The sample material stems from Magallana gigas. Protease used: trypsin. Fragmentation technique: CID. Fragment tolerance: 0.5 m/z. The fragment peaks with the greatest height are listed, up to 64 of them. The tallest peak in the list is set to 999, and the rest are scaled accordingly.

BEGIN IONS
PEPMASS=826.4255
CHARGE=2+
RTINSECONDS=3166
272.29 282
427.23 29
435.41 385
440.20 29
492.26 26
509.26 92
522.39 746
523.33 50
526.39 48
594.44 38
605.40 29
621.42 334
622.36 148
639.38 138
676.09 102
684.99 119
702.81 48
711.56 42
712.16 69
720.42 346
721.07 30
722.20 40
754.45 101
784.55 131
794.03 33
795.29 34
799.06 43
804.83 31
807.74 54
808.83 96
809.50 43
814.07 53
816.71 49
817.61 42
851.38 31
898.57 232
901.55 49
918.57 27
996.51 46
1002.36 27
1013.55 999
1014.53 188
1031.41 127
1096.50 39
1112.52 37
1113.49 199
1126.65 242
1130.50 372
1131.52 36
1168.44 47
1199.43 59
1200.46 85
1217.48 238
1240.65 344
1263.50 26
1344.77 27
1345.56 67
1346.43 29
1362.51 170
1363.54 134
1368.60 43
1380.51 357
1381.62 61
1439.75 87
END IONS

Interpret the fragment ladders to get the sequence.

The 2+ precursor at m/z 826.4255 corresponds to a neutral mass of 1650.836 Da.

y series, C-terminal end first, starting from the mass of water plus a proton (19.018):
y2 272.29: +253.27 = perhaps P + R (order unknown)
y3 435.41: +163.12 = Y
y4 522.39: +86.98 = S
y5 621.42: +99.03 = V
y6 784.55: +163.13 = Y
y7 898.57: +114.02 = N
y8 1013.55: +114.98 = D
y9 1126.65: +113.10 = L/I
y10 1240.65: +114.00 = N
y11 1368.60: +127.95 = K/Q
y12 1439.75: +71.15 = A
Step from the last y ion to MH+: 212.09 = perhaps D + P, or L/I + V (order unknown)

b ladder as read from the N-terminus, with a proton (1.007) as the base:
b 526.39: +525.38 = an open gap
b 639.38: +112.99 = L/I
b 754.45: +115.07 = D
b 1130.50: +376.05 = an open gap

These steps get as far as [212.09 Da]A(K/Q)NLDNYVSY[253.27 Da], leaving the gaps open. Each L may be isoleucine.

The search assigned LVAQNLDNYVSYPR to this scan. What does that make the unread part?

212.09 Da is LV, whose residues add up to 212.152.
253.27 Da is PR, whose residues add up to 253.154.
Peptide mass: 1650.837 Da (calculated).

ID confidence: 99%
Explained peaks: 272.29 -> y2 | 435.41 -> y3 | 522.39 -> y4 | 621.42 -> y5 | 784.55 -> y6 | 898.57 -> y7 | 1013.55 -> y8 | 1126.65 -> y9 | 1240.65 -> y10 | 1368.60 -> y11 | 684.99 -> y11++ | 1439.75 -> y12 | 720.42 -> y12++ | 526.39 -> b5 | 639.38 -> b6 | 754.45 -> b7 | 1130.50 -> b10 | 996.51 -> y8-NH3 | 676.09 -> y11-H2O++ | 509.26 -> b5-NH3 | 523.33 -> y4 iso1 | 1131.52 -> b10 iso1